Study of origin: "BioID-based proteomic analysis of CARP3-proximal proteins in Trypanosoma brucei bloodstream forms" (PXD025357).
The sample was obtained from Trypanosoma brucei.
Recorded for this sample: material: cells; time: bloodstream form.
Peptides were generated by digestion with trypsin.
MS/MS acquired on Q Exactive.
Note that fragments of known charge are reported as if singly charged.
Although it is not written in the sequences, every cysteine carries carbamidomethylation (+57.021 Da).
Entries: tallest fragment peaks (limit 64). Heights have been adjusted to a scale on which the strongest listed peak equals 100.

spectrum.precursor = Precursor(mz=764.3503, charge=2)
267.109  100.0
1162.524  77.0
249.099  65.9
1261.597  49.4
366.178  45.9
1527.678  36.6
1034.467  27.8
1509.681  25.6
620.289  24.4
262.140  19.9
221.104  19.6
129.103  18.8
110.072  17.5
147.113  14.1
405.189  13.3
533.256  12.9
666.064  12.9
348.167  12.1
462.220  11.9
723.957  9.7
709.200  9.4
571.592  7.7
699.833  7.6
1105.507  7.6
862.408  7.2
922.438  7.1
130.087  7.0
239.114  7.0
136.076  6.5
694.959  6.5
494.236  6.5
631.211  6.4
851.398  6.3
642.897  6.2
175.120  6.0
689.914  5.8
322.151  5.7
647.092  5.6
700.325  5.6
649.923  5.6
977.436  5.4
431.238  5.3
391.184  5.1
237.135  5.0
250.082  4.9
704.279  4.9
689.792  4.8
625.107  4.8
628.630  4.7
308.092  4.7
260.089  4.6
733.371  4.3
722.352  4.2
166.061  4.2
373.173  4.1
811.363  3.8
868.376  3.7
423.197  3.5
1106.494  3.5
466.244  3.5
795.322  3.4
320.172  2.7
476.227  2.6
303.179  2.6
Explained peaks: 147.11 (y1 +K); 262.14 (y2 +D); 391.18 (y3 +E); 462.22 (y4 +A); 533.26 (y5 +A); 620.29 (y6 +S); 733.37 (y7 +I); 862.41 (y8 +E); 977.44 (y9 +D); 1034.47 (y10 +G); 1105.51 (y11 +A); 1162.52 (y12 +G); 1261.60 (y13 +V); 699.83 (y14 2+ +H); 267.11 (b2 +EH); 366.18 (b3 +V); 423.20 (b4 +G); 494.24 (b5 +A); 795.32 (b8 +GDE); 129.10 (y1-H2O); 130.09 (y1-NH3); 373.17 (y3-H2O); 249.10 (b2-H2O); 348.17 (b3-H2O); 405.19 (b4-H2O); 476.23 (b5-H2O); 239.11 (a2); 466.24 (a5); 237.14 (int HV); 110.07 (imm H)
First choice: EHVGAGDEISAAEDK (very strong)
Mods: none
Elemental formula: C62H98N18O27
Precursor error: +0.8 ppm
Bond coverage: 14 of 14
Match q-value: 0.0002
Protein: Nodulin-like domain-containing protein (Tb07.2F2.90, Q57VL5)
Protein positions: 315-329